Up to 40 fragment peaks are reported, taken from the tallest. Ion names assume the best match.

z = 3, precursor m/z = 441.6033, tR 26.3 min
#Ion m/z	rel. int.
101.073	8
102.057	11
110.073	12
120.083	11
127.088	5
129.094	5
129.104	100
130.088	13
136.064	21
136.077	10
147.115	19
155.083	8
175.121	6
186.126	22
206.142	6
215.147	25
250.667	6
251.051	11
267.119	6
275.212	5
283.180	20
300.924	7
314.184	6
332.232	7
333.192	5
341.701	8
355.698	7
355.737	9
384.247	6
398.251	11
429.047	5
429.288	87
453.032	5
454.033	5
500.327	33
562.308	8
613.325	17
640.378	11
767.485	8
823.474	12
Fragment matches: Q immonium 101.073, E immonium 102.057, internal GP-CO 127.088, y1-H2O 129.104, y1-NH3 130.088, y1 147.115, internal GP 155.083, b2 186.126, y4++ 215.147, y5++ 250.667, y2 275.212, internal PGK 283.180, b3 314.184, y3 332.232, b7++ 355.698, y7++ 355.737, y8++ 384.247, y4 429.288, y5 500.327, y8 767.485, b8 823.474
Suggested sequence: GKQIEGPLAPGKK
Assignment confidence: firm, 99%
Mods: none; Formula: C59H103N17O17; Theoretical neutral mass: 1321.7718 Da; Precursor mass error: +12.3 ppm; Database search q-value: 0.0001; Protein match: Orotate phosphoribosyltransferase (pyrE, A0A1D2LXV8); Protein positions: 105-117

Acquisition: Experimental condition: material: bacterial cells; medium: meat simulation medium; time: exponential growth phase. The proteins underwent trypsin digestion. Spectra were recorded on Q Exactive HF-X using HCD fragmentation.